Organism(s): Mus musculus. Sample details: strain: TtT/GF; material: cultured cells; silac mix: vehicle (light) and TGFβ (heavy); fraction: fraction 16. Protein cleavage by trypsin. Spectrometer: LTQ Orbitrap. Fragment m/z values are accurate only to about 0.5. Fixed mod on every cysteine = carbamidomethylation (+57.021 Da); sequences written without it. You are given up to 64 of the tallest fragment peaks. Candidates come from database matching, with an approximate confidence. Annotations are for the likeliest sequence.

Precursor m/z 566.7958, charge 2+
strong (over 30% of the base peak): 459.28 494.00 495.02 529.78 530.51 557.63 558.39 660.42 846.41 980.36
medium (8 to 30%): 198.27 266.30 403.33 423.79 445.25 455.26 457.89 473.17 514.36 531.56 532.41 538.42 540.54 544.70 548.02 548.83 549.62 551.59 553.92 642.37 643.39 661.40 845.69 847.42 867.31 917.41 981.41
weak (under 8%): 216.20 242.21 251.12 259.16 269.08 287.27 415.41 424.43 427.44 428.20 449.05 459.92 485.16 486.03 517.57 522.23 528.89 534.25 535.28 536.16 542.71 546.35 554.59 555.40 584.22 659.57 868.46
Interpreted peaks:
* 266.30 = y2 +LK[+6.0201]
* 403.33 = y3 +H
* 532.41 = y4 +E
* 660.42 = y5 +Q
* 846.41 = y6 +W
* 423.79 = y6^2
* 917.41 = y7 +A
* 459.28 = y7^2
* 495.02 = y8^2 +A
* 538.42 = y9^2 +S
* 216.20 = b3 +GSA
* 473.17 = b5 +AW
* 867.31 = b8 +QEH
* 980.36 = b9 +L
* 514.36 = y4-18
* 642.37 = y5-18
* 643.39 = y5-17
* 269.08 = b4-18
* 455.26 = b5-18
* 584.22 = b6-17
* 259.16 = a4
* 557.63 = prec-18^2
* 661.40 = y5 iso1
* 847.42 = y6 iso1
* 868.46 = b8 iso1
* 981.41 = b9 iso1
Possible identities:
  GSAAWQEHLK[+6.0201] (prob. 99%)
Mods: a heavy SILAC label on K10
Theoretical neutral mass: 1131.5768 Da
Intensity explained: 55%
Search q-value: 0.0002
Protein match: Bifunctional glutamate/proline--tRNA ligase (Eprs1, Q8CGC7)
Location: 130-139